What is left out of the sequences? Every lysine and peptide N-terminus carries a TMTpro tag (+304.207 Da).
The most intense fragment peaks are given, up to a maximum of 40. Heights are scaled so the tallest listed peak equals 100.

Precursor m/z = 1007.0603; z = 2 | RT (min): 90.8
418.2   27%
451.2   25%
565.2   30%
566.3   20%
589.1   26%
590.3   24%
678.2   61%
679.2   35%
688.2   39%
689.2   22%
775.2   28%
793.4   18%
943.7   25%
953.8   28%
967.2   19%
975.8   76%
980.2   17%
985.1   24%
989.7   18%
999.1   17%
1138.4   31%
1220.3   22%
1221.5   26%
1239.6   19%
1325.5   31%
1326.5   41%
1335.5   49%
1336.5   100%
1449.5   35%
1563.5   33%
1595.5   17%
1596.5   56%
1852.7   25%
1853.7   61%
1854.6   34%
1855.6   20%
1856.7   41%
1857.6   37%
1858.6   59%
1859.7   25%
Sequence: IGNVSTNTEDINK
Confidence: 0.99
Explained intensity: 34% | Bond coverage: 8 of 12 | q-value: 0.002 | Protein: Gp18.2 (18.2, B6V2T1) | Position in protein: 306-318 | Protein's organism: Bacillus phage | Neutral mass: 2012.106 Da | Cleavage: one end was not made by the enzyme
Ions assigned:
418.2   27% b1+
451.2   25% y1+
565.2   30% y2+
566.3   20% ?
589.1   26% b3+
590.3   24% ?
678.2   61% y3+
679.2   35% y3+ iso1
688.2   39% b4+
689.2   22% b4+ iso1
775.2   28% b5+
793.4   18% y4+
943.7   25% ?
953.8   28% ?
967.2   19% ?
975.8   76% ?
980.2   17% ?
985.1   24% ?
989.7   18% ?
999.1   17% ?
1138.4   31% ?
1220.3   22% b9+
1221.5   26% y8-NH3+
1239.6   19% ?
1325.5   31% y9+
1326.5   41% ?
1335.5   49% b10+
1336.5   100% ?
1449.5   35% ?
1563.5   33% ?
1595.5   17% y12+
1596.5   56% ?
1852.7   25% ?
1853.7   61% ?
1854.6   34% ?
1855.6   20% ?
1856.7   41% ?
1857.6   37% ?
1858.6   59% ?
1859.7   25% ?

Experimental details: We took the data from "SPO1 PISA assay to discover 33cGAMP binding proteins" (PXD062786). Sample origin: Bacillus phage SPO1. The study asks which proteins in Bacillus phage SPO1-infected cell lysate bind the bacterial immune signal 3′3′-cGAMP, as part of discovering the anti-CBASS protein Acb4. Lysates were incubated with buffer, 3′3′-cGAMP or 3′3′-cGG, heated across a temperature gradient, and the soluble proteins were compared by TMT-multiplexed proteome integral solubility alteration (PISA) proteomics. The sample: material: phage-infected cell lysate; extract: soluble protein after heat treatment (PISA); multiplexed conditions: buffer control, 3′3′-cGAMP 200 µM, 3′3′-cGG 200 µM; heat gradient 48–58 °C. The digestion used trypsin. Tandem mass spectra were obtained on Orbitrap Eclipse by means of CID fragmentation. Fragment m/z values are accurate only to about 0.5.